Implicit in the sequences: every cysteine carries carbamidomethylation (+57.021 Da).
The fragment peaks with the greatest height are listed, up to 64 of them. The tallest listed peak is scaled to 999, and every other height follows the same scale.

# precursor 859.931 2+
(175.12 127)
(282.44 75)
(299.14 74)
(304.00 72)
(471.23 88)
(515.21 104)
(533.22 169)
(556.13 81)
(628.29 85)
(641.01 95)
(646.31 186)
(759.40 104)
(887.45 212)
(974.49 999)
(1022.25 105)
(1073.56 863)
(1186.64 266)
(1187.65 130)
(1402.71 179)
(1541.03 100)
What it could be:
1. SASASEIVSGALQDLDR, secure, 99%
Formula: C70H119N21O29
Calculated mass: 1717.8483 Da
Matched intensity: 82%
Neutral mass: 1717.847 Da
Annotation:
(175.12 127) "y(1)+"
(282.44 75) "none"
(299.14 74) "b(4)-H2O+"
(304.00 72) "none"
(471.23 88) "none"
(515.21 104) "b(6)-H2O+"
(533.22 169) "b(6)+"
(556.13 81) "none"
(628.29 85) "b(7)-H2O+"
(641.01 95) "none"
(646.31 186) "b(7)+"
(759.40 104) "y(6)+"
(887.45 212) "y(8)+"
(974.49 999) "y(9)+"
(1022.25 105) "none"
(1073.56 863) "b(12)+"
(1186.64 266) "y(11)+"
(1187.65 130) "none"
(1402.71 179) "y(13)+"
(1541.03 100) "none"

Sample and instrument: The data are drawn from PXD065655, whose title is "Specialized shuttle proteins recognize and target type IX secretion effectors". The sample material stems from Flavobacterium johnsoniae. Conditions of this sample: strain: CJ1827 (streptomycin-resistant derivative of ATCC 17061); material: cell lysate; medium: Casitone Yeast Extract (CYE); extract: anti-GFP co-immunoprecipitation after DSSO cross-linking. Digested with trypsin. Which instrument? Q Exactive Plus. Note that fragments of known charge are reported as if singly charged.